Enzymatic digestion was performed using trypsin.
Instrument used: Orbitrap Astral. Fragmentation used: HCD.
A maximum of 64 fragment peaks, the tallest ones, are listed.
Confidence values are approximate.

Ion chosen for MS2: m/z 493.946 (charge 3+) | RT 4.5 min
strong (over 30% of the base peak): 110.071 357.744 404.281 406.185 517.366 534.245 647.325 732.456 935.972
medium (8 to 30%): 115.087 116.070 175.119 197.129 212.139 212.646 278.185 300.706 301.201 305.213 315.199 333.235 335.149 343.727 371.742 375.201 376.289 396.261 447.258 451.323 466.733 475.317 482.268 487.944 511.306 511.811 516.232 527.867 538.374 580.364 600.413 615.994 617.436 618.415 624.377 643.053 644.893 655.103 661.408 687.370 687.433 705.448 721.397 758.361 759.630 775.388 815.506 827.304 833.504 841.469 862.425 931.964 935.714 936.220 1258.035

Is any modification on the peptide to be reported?
Yes - a TMTpro tag on the N-terminus and carbamidomethylation on C9.

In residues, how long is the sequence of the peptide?
Its length is 10 residues.

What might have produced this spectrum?
(tmtpro)-VLTSQLQAC(cam)R (99%)

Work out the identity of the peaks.
175.119: y1 +R; 335.149: y2 +C(cam); 406.185: y3 +A; 534.245: y4 +Q; 647.325: y5 +L; 775.388: y6 +Q; 862.425: y7 +S; 404.281: b1 +(tmtpro)-V; 517.366: b2 +L; 618.415: b3 +T; 705.448: b4 +S; 833.504: b5 +Q; 516.232: y4-H2O; 758.361: y6-NH3; 687.433: b4-H2O; 376.289: a1; 487.944: precursor-H2O 3+; 305.213: tag ion

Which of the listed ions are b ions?
b1, b2, b3, b4 and b5.

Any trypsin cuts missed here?
There are none.

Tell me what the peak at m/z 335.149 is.
The m/z 335.149 peak is y2, meaning the last 2 residues (CR), charge 1+.

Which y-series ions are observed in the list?
y1, y2, y3, y4, y5, y6 and y7.